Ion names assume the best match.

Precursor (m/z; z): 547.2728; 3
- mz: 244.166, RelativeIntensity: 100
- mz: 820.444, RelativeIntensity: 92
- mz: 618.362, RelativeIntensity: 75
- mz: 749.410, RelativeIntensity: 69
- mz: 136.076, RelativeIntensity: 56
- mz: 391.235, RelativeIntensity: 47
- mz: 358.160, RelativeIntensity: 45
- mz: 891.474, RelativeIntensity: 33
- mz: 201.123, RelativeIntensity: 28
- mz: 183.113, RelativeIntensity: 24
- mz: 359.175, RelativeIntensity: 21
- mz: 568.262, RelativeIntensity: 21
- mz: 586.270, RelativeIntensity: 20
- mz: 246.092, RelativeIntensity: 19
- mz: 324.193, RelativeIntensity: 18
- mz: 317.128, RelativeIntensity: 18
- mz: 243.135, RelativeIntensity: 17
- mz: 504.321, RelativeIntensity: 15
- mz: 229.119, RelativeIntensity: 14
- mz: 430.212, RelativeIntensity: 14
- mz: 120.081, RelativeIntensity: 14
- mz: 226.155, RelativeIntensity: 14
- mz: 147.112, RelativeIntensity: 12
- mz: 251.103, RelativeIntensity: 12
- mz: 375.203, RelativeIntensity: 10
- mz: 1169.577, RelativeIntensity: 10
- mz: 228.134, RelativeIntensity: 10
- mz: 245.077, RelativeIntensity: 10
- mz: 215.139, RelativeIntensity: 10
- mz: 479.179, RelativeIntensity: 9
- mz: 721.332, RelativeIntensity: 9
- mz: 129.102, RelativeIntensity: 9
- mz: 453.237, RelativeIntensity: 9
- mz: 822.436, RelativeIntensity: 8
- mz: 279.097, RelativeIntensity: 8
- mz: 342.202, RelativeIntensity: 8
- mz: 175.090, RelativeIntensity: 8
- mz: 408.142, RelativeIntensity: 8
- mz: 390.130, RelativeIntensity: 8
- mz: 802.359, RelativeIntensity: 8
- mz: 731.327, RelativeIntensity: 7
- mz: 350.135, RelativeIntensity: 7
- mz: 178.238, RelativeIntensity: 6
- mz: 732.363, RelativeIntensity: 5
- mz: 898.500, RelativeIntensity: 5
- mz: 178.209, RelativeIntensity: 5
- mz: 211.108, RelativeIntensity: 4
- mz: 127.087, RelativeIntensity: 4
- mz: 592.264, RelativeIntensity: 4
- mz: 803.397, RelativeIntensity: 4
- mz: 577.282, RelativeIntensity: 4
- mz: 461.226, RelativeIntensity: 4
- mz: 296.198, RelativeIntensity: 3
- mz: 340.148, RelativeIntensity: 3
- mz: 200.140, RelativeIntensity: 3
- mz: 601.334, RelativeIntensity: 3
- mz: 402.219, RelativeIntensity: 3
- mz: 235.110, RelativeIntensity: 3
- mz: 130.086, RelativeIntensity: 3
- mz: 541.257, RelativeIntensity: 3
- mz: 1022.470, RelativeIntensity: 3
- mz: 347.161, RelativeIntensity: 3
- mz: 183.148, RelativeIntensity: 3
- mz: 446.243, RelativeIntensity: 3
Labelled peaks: immonium F = 120.081, y1-H2O = 129.102, y1-NH3 = 130.086, immonium Y = 136.076, y1 = 147.112, NL-CO internal = 200.140, a2 = 201.123, b2-H2O = 211.108, LE-CO internal = 215.139, y2-H2O = 226.155, NL internal = 228.134, b2 = 229.119, YA internal = 235.110, LE internal = 243.135, y2 = 244.166, ED internal = 245.077, MN internal = 246.092, DY-CO internal = 251.103, DY internal = 279.097, AMN internal = 317.128, b3-H2O = 324.193, LED-H2O internal = 340.148, b3 = 342.202, DYA internal = 350.135, LED internal = 358.160, MNL internal = 359.175, y6²⁺ = 375.203, EDY-H2O internal = 390.130, y3 = 391.235, EDY internal = 408.142, AMNL internal = 430.212, y8²⁺ = 446.243, b4-H2O = 453.237, EDYA internal = 479.179, y4 = 504.321, b5-H2O = 568.262, b5 = 586.270, y5-NH3 = 601.334, y5 = 618.362, b6-H2O = 731.327, y6-NH3 = 732.363, y6 = 749.410, b7-H2O = 802.359, y7-NH3 = 803.397, y7 = 820.444, y8 = 891.474, b9 = 1022.470, y10 = 1169.577
Top hit: EVLEDYAAMNLFPK
Certainty: 0.99
Calculated mass: 1638.7963 Da; Bonds covered: 12 of 13; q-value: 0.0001; Source protein: Uncharacterized protein LOC113493393 (LOC113493393, A0A7E5VFT7); Neutral mass: 1638.797 Da; Order not fixed by the main ion series: E1-V2

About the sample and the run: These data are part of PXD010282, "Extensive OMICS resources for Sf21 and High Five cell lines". Species in the dataset: Spodoptera frugiperda and Trichoplusia ni. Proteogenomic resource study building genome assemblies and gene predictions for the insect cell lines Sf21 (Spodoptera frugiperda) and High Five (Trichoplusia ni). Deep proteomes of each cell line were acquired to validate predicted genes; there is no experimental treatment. Conditions of this sample: strain: High Five; material: cells; extract: tryptic peptides, high pH reversed-phase prefractionated; method: MaxQuant Andromeda peak list, HCD FTMS. For digestion, trypsin was used. Peaks come from MaxQuant's processed lists, in which most multiply charged fragments are given as 1+.